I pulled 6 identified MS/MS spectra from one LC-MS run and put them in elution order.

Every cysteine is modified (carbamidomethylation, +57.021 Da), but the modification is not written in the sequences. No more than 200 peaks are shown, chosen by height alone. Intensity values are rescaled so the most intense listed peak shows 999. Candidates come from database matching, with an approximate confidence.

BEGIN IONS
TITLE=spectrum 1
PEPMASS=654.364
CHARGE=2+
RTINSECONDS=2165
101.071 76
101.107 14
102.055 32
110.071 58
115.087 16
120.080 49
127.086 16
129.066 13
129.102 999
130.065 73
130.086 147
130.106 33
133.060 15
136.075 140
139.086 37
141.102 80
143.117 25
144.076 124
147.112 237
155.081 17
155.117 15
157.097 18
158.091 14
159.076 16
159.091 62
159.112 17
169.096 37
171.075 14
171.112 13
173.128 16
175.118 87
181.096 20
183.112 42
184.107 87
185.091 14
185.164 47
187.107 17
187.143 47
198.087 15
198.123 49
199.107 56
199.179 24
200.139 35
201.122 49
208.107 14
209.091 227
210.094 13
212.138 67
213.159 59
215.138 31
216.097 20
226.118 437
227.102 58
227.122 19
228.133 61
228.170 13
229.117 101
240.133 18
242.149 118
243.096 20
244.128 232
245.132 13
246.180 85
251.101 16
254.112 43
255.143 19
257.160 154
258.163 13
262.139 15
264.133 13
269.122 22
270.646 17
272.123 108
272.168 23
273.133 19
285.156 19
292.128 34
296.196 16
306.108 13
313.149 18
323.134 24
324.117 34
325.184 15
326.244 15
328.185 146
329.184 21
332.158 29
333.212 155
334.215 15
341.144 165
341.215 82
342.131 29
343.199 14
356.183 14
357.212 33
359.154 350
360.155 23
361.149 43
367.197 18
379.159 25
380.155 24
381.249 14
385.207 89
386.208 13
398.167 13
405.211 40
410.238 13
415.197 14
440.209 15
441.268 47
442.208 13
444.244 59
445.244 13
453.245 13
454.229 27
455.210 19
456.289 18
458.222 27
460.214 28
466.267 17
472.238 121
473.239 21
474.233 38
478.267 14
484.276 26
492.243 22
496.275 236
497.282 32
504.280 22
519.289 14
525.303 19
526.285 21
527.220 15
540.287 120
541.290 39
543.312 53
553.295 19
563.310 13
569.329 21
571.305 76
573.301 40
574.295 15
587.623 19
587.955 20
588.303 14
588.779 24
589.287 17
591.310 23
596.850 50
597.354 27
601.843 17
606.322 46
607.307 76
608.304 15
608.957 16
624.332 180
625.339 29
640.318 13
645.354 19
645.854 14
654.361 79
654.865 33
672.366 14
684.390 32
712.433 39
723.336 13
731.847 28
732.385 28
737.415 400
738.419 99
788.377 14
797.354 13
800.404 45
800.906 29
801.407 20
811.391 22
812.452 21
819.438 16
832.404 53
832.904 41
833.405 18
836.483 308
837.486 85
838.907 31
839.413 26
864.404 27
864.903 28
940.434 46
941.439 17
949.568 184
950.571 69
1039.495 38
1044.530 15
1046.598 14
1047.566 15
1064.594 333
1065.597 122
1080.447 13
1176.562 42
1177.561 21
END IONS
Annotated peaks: 101.071 immonium Q | 101.107 immonium K | 129.102 y_1-H2O | 130.086 y_1-NH3 | 130.106 y_1-H2O+i | 136.075 immonium Y | 147.112 y_1 | 159.112 int. SV-CO | 169.096 int. SV-H2O | 185.164 int. LV-CO | 187.107 int. SV | 201.122 int. DL-CO | 213.159 int. LV | 226.118 b_2-H2O | 227.102 b_2-NH3 | 227.122 b_2-H2O+i | 228.170 y_2-H2O | 229.117 int. DL | 242.149 int. IQ | 244.128 b_2 | 245.132 b_2+i | 246.180 y_2 | 251.101 int. YS | 264.133 int. QY-CO | 292.128 int. QY | 326.244 int. LVI | 328.185 int. DLV | 333.212 y_3 | 334.215 y_3+i | 341.144 b_3-H2O | 341.215 int. VIQ | 342.131 b_3-NH3 | 357.212 int. KDL | 359.154 b_3 | 360.155 b_3+i | 361.149 int. QYS-H2O | 379.159 int. QYS | 405.211 int. IQY | 441.268 int. DLVI | 444.244 a_4 | 445.244 a_4+i | 454.229 b_4-H2O | 455.210 b_4-NH3 | 472.238 b_4 | 473.239 b_4+i | 478.267 y_4-H2O | 492.243 int. IQYS | 496.275 y_4 | 497.282 y_4+i | 504.280 int. VIQY | 543.312 a_5 | 553.295 b_5-H2O | 571.305 b_5 | 596.850 y_10²⁺ | 597.354 y_10²⁺+i | 606.322 y_5-H2O | 607.307 y_5-NH3 | 624.332 y_5 | 625.339 y_5+i | 645.354 prec-H2O²⁺ | 645.854 prec-H2O²⁺+i | 654.361 prec²⁺ | 654.865 prec²⁺+i | 684.390 b_6 | 737.415 y_6 | 738.419 y_6+i | 812.452 b_7 | 836.483 y_7 | 837.486 y_7+i | 949.568 y_8 | 950.571 y_8+i | 1044.530 b_9-H2O | 1047.566 y_9-NH3 | 1064.594 y_9 | 1065.597 y_9+i
Call: DKDLVIQYSVK
Assignment confidence: secure, 99%
Not ruled out: n/a
Calculated monoisotopic mass: 1306.7133 Da

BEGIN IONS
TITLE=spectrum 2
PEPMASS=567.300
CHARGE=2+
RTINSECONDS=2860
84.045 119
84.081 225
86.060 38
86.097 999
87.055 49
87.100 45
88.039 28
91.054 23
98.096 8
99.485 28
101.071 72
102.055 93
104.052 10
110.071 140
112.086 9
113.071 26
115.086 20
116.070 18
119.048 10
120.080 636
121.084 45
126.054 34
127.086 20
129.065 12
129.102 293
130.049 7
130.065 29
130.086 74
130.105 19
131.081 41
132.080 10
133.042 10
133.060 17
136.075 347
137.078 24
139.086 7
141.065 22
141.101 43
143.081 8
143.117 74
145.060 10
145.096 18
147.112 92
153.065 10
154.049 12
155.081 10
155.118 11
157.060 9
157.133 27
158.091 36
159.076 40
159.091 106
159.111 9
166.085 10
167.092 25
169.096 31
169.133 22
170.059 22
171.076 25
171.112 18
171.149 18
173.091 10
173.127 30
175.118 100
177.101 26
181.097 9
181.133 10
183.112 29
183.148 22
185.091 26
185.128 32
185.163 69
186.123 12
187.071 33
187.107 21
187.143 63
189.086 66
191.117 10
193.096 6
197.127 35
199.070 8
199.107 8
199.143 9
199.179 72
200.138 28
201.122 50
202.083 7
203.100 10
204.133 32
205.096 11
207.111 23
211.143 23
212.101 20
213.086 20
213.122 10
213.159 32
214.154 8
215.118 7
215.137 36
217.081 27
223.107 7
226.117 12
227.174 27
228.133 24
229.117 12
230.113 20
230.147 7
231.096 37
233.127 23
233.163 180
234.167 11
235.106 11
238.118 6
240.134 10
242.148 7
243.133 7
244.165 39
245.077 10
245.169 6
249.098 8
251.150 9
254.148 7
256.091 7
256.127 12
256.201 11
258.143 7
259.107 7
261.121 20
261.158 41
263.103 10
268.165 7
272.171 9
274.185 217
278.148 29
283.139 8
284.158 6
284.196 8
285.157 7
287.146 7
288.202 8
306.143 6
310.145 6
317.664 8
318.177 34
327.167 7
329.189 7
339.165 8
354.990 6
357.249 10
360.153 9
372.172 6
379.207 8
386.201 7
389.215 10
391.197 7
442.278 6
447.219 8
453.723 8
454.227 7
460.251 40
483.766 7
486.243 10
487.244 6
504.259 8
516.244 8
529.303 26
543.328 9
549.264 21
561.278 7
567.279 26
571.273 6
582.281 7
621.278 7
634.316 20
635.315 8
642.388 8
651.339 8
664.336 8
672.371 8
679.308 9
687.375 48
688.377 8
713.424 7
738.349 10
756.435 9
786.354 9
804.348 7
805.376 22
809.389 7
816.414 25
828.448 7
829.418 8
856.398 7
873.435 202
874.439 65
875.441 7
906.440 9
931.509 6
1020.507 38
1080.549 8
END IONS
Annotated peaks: 84.045 immonium E-H2O | 86.097 immonium L/I | 87.055 immonium N | 87.100 immonium L/I+i | 88.039 immonium D | 102.055 immonium E | 112.086 immonium R-NH3 | 120.080 immonium F | 121.084 immonium F+i | 157.133 int. LA-CO | 158.091 y_1-NH3 | 159.076 int. GE-CO | 175.118 y_1 | 177.101 int. FG-CO | 185.128 int. LA | 187.071 int. GE | 200.138 int. NL-CO | 205.096 int. FG | 228.133 int. NL | 233.163 a_2 | 234.167 a_2+i | 261.158 b_2 | 274.185 y_2 | 318.177 b_3 | 389.215 y_3 | 447.219 b_4 | 460.251 y_4 | 687.375 y_6 | 688.377 y_6+i | 816.414 y_7 | 873.435 y_8 | 874.439 y_8+i | 875.441 y_8+2i | 1020.507 y_9
Call: LFGENLADVR
Assignment confidence: secure, 99%
Not ruled out: n/a
Calculated monoisotopic mass: 1132.5877 Da

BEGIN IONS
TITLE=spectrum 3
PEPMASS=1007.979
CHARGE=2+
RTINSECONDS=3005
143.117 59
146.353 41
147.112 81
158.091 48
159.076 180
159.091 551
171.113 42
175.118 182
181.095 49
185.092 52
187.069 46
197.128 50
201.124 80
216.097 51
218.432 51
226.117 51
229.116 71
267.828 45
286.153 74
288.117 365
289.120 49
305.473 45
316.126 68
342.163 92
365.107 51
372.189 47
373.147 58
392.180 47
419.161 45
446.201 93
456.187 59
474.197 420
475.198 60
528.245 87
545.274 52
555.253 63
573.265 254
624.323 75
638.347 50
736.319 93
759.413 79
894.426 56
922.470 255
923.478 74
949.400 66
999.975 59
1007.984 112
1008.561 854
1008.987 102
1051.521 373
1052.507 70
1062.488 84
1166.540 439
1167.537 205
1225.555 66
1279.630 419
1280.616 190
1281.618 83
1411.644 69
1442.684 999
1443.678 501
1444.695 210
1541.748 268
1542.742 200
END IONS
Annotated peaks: 159.076 b_2 | 159.091 immonium W | 187.069 int. GE | 201.124 y_2-NH3 | 229.116 int. LD | 286.153 int. WV | 288.117 b_3 | 289.120 b_3+i | 316.126 int. EW | 373.147 int. GEW | 392.180 int. YLD | 446.201 a_4 | 456.187 b_4-H2O | 474.197 b_4 | 475.198 b_4+i | 545.274 a_5 | 555.253 b_5-H2O | 573.265 b_5 | 759.413 y_7 | 922.470 y_8 | 923.478 y_8+i | 1051.521 y_9 | 1166.540 y_10 | 1167.537 y_10+i | 1279.630 y_11 | 1442.684 y_12 | 1443.678 y_12+i | 1541.748 y_13 | 1542.742 y_13+i
Call: TGEWVYLDEYGNRVDKA
Assignment confidence: secure, 98%
Not ruled out: n/a
Calculated monoisotopic mass: 2013.9432 Da

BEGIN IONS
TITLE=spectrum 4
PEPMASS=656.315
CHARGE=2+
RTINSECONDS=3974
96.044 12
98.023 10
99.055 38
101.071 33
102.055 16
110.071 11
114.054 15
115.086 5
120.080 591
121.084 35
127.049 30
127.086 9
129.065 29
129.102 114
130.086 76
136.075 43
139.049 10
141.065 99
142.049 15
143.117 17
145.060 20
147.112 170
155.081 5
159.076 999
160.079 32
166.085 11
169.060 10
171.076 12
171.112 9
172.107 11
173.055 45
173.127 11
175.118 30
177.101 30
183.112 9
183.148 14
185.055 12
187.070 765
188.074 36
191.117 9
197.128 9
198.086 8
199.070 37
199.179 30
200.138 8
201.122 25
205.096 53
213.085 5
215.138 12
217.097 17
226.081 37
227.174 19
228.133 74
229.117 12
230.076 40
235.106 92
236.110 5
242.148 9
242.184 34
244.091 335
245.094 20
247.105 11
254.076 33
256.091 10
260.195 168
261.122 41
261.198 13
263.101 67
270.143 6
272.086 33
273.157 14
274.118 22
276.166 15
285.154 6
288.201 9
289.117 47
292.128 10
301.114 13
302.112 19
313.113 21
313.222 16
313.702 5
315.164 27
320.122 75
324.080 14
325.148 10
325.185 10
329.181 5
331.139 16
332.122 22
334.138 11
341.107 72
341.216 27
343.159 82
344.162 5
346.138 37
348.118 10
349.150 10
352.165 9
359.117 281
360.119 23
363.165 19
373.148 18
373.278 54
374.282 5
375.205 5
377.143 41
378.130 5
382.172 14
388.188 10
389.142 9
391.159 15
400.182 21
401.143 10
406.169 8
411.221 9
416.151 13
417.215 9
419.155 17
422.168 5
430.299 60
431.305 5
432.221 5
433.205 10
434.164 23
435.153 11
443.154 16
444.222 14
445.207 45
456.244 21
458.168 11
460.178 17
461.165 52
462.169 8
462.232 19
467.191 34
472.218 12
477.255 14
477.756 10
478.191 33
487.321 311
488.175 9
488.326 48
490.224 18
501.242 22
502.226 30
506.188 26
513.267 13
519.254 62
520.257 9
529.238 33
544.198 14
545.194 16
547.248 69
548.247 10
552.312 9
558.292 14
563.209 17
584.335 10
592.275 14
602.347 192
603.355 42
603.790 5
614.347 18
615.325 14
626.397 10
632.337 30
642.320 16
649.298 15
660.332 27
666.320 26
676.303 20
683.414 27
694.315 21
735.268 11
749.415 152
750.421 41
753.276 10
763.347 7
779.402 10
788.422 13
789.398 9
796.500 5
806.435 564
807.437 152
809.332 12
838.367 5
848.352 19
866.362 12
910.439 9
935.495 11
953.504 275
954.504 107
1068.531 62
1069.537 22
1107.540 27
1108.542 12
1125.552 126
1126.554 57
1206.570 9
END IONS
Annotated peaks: 101.071 int. AG-CO | 120.080 immonium F | 121.084 immonium F+i | 129.065 int. AG | 129.102 y_1-H2O | 130.086 y_1-NH3 | 143.117 int. GL-CO | 145.060 int. GD-CO | 147.112 y_1 | 159.076 a_2 | 160.079 a_2+i | 169.060 b_2-H2O | 171.112 int. GL | 173.055 int. GD | 177.101 int. FG-CO | 187.070 b_2 | 188.074 b_2+i | 199.179 int. LL-CO | 205.096 int. FG | 226.081 b_3-H2O | 227.174 int. LL | 228.133 int. GGL | 230.076 int. DGG | 235.106 int. DF-CO | 236.110 int. DF-CO+i | 242.184 y_2-H2O | 244.091 b_3 | 245.094 b_3+i | 260.195 y_2 | 261.198 y_2+i | 263.101 int. DF | 320.122 int. GDF | 341.107 b_4-H2O | 341.216 int. GGLL | 343.159 int. DGGL | 344.162 int. DGGL+i | 352.165 int. FGF | 359.117 b_4 | 360.119 b_4+i | 373.278 y_3 | 374.282 y_3+i | 377.143 int. GDFG | 391.159 int. AGDF | 430.299 y_4 | 431.305 y_4+i | 467.191 int. DFGF | 477.255 y_9²⁺ | 477.756 y_9²⁺+i | 478.191 a_5 | 487.321 y_5 | 488.175 b_5-H2O | 488.326 y_5+i | 506.188 b_5 | 545.194 b_6-H2O | 563.209 b_6 | 584.335 y_6-H2O | 602.347 y_6 | 603.355 y_6+i | 749.415 y_7 | 750.421 y_7+i | 788.422 y_8-H2O | 806.435 y_8 | 807.437 y_8+i | 935.495 y_9-H2O | 953.504 y_9 | 954.504 y_9+i | 1068.531 y_10 | 1069.537 y_10+i | 1107.540 y_11-H2O | 1108.542 y_11-H2O+i | 1125.552 y_11 | 1126.554 y_11+i
Call: DAGDFGFDGGLLK
Assignment confidence: secure, 99%
Not ruled out: n/a
Calculated monoisotopic mass: 1310.6143 Da

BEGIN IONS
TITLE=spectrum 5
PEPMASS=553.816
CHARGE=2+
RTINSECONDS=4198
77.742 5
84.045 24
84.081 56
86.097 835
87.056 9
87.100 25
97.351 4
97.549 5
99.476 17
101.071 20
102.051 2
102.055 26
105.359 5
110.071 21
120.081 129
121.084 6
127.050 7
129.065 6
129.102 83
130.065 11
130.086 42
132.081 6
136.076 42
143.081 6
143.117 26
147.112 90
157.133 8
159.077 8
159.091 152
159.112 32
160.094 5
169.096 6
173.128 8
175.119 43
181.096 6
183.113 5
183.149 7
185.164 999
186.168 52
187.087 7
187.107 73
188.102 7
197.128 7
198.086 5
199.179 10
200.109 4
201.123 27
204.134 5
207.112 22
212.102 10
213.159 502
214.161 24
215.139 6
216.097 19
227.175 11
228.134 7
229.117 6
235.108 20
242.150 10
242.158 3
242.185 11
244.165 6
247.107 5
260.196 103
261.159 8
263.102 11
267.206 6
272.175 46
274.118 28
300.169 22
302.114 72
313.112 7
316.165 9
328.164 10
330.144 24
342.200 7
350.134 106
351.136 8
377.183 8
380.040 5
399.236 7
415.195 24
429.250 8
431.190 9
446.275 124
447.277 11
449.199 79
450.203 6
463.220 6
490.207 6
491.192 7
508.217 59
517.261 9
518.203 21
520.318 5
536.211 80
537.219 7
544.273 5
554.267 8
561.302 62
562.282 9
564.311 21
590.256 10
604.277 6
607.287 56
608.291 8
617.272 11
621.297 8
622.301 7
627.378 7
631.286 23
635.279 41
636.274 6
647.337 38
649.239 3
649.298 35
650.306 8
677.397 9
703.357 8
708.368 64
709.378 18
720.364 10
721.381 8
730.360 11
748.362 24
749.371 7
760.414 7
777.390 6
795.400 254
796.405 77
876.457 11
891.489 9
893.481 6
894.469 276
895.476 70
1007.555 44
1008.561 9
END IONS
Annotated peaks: 84.081 immonium K-NH3 | 86.097 immonium L/I | 87.100 immonium L/I+i | 120.081 immonium F | 121.084 immonium F+i | 129.102 y_1-H2O | 130.086 y_1-NH3 | 147.112 y_1 | 159.091 immonium W | 159.112 int. VS-CO | 160.094 immonium W+i | 169.096 int. VS-H2O | 185.164 a_2 | 186.168 a_2+i | 187.107 int. VS | 207.112 int. SF-CO | 213.159 b_2 | 214.161 b_2+i | 235.108 int. SF | 242.185 y_2-H2O | 260.196 y_2 | 263.102 int. FD | 272.175 int. WL-CO | 274.118 int. DW-CO | 300.169 int. WL | 302.114 int. DW | 350.134 int. SFD | 351.136 int. SFD+i | 415.195 int. DWL | 429.250 y_3-NH3 | 446.275 y_3 | 447.277 y_3+i | 449.199 int. VSFD | 450.203 int. VSFD+i | 536.211 int. SFDW | 537.219 int. SFDW+i | 544.273 y_4-NH3 | 561.302 y_4 | 708.368 y_5 | 709.378 y_5+i | 777.390 y_6-H2O | 795.400 y_6 | 796.405 y_6+i | 876.457 y_7-H2O | 894.469 y_7 | 895.476 y_7+i | 1007.555 y_8 | 1008.561 y_8+i
Call: VLVSFDWLK
Assignment confidence: secure, 99%
Not ruled out: n/a
Calculated monoisotopic mass: 1105.6172 Da

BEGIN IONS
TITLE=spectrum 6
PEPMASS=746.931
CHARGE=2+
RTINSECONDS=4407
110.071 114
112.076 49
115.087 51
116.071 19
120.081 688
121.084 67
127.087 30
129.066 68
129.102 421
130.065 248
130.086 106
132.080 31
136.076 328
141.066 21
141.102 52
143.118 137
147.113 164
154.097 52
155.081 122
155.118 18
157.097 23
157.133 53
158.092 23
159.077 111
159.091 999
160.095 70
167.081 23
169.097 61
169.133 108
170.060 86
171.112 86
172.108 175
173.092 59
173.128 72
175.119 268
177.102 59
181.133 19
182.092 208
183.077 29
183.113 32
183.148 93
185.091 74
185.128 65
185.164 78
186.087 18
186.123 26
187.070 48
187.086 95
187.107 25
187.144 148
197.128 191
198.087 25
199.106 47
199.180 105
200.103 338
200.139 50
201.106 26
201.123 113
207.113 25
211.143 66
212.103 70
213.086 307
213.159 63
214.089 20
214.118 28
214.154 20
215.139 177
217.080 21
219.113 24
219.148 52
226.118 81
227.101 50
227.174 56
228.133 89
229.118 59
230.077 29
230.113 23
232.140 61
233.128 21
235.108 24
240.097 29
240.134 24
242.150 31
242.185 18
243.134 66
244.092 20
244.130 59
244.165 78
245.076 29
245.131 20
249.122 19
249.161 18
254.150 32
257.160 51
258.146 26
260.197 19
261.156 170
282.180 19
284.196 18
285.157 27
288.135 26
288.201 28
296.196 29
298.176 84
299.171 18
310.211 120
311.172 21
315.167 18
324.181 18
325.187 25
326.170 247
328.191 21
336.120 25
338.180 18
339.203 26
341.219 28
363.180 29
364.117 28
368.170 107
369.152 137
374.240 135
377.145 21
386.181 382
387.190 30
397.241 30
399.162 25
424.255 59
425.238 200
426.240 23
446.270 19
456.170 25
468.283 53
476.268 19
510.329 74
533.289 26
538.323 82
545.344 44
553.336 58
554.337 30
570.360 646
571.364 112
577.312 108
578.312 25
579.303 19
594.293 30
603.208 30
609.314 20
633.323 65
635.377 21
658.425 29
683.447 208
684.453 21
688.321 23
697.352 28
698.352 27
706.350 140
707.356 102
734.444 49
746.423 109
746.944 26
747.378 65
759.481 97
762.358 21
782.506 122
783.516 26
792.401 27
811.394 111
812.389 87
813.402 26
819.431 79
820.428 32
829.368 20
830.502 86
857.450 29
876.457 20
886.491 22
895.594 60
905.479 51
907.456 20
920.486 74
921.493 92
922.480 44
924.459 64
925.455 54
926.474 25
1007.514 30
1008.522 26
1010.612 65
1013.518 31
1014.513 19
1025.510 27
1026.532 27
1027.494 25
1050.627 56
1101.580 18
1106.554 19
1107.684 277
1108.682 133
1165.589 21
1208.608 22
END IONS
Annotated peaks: 129.102 y_1-H2O | 130.086 y_1-NH3 | 147.113 y_1 | 159.091 immonium W | 160.095 immonium W+i | 172.108 a_2 | 182.092 b_2-H2O | 183.077 b_2-NH3 | 200.103 b_2 | 201.106 b_2+i | 244.130 y_2-NH3 | 245.131 y_2-NH3+i | 261.156 y_2 | 310.211 int. VLP | 326.170 int. PDI | 368.170 b_3-H2O | 369.152 b_3-NH3 | 374.240 y_3 | 386.181 b_3 | 399.162 int. WPD | 424.255 int. PVLN | 425.238 int. PDIV | 426.240 int. PDIV+i | 538.323 int. PDIVL | 553.336 y_5-NH3 | 554.337 y_5-NH3+i | 570.360 y_5 | 571.364 y_5+i | 635.377 int. PDIVLP | 683.447 y_6 | 684.453 y_6+i | 782.506 y_7 | 783.516 y_7+i | 792.401 b_7-H2O | 895.594 y_8 | 905.479 b_8-H2O | 1010.612 y_9 | 1107.684 y_10 | 1108.682 y_10+i
Call: QAWPDIVLPVLNK
Assignment confidence: secure, 99%
Not ruled out: n/a
Calculated monoisotopic mass: 1491.8449 Da

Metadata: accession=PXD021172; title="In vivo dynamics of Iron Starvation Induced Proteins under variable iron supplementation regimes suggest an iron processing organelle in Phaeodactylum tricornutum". The specimen is from Phaeodactylum tricornutum. Experimental condition: material: cells. The protease here was trypsin. Acquired on Q Exactive Plus.